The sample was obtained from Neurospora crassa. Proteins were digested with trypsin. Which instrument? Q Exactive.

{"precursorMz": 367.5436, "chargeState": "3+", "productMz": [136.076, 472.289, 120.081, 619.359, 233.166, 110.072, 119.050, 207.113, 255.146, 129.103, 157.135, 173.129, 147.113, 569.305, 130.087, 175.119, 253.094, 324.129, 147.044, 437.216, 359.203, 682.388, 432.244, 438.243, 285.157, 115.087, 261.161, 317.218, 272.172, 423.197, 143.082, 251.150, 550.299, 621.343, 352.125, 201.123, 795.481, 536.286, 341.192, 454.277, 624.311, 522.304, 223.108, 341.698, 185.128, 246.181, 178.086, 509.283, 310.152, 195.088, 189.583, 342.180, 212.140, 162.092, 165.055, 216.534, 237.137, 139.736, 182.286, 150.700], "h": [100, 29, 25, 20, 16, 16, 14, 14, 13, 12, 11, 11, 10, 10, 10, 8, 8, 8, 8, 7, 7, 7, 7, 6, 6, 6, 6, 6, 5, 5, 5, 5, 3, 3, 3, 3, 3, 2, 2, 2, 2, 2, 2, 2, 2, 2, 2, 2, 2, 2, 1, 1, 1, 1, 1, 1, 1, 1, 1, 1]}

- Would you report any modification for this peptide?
  No, there is none to report.

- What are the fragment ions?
  y1 +K (147.11) | y2 +V (246.18) | y3 +A (317.22) | y4 +D (432.24) | y5 +H (569.31) | y5^2 (285.16) | y6 +L (682.39) | y6^2 (341.70) | y7 +I (795.48) | y1-H2O (129.10) | y1-NH3 (130.09) | a2 (207.11) | internal-AA-CO (115.09) | internal-AA (143.08) | internal-AI-CO (157.14) | internal-AI (185.13) | internal-LH (251.15) | internal-HD (253.09) | internal-HDA (324.13) | internal-HDAV (423.20) | internal-LHDA (437.22) | H immonium (110.07) | Y immonium (136.08)

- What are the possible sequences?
  YAAILHDAVK
Confidence: very strong

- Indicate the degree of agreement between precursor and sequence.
  The calculated m/z is 367.5415, so the error is +5.8 ppm.

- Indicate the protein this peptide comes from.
  adenosine kinase (NCU00414, Q7RYP8), residues 199 to 208.

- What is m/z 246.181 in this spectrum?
  The peak at m/z 246.181 is the ion y2, which here means the last 2 residues (VK), charge 1+.